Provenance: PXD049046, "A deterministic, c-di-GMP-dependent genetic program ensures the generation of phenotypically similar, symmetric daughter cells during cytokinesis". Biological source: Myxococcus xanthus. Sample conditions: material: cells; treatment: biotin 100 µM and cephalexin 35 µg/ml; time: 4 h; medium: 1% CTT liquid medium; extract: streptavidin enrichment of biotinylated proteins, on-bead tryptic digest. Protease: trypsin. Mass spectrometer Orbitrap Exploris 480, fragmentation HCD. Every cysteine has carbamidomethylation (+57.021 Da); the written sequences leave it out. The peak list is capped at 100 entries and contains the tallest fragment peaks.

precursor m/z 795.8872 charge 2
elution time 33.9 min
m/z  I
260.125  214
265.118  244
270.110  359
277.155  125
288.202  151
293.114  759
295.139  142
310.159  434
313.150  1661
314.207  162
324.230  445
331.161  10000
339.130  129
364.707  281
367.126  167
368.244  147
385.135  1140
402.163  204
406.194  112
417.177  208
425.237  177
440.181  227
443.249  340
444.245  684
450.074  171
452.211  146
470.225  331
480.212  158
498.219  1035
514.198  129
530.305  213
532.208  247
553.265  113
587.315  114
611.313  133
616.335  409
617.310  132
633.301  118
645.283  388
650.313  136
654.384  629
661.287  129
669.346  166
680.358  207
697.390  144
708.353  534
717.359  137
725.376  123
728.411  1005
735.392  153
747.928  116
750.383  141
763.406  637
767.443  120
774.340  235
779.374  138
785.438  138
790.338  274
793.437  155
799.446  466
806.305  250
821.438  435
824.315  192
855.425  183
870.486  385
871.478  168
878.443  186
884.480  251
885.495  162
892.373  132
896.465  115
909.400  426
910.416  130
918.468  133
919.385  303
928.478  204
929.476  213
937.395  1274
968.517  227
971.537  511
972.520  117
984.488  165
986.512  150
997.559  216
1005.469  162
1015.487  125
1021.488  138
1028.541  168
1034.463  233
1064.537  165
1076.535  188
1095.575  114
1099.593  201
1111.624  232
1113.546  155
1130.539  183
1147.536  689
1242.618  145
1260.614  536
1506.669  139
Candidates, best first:
#1 YEFPGDDIPIIPGSA (confidence 99%)
Modifications: none
Formula: C74H107N15O24
Calculated mass: 1589.7613 Da
Mass error: -0.9 ppm
Bond coverage: 6 of 14
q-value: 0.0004
Observed mass: 1589.760 Da
Order taken from the database: Y1-E2, P4-D7, P9-I10, P12-A15
Fragment annotation:
| m/z | ion |
|---|---|
| 265.118 | a2+ |
| 270.110 | int(PGD) |
| 293.114 | b2+ |
| 313.150 | y4-H2O+ |
| 324.230 | int(IPI) |
| 331.161 | y4+ |
| 385.135 | int(PGDD) |
| 417.177 | int(FPGD) |
| 440.181 | b3+ |
| 444.245 | y5+ |
| 498.219 | int(PGDDI) |
| 654.384 | y7+ |
| 806.305 | b7-H2O+ |
| 824.315 | b7+ |
| 909.400 | a8+ |
| 919.385 | b8-H2O+ |
| 937.395 | b8+ |
| 1147.536 | b10+ |
| 1242.618 | b11-H2O+ |
| 1260.614 | b11+ |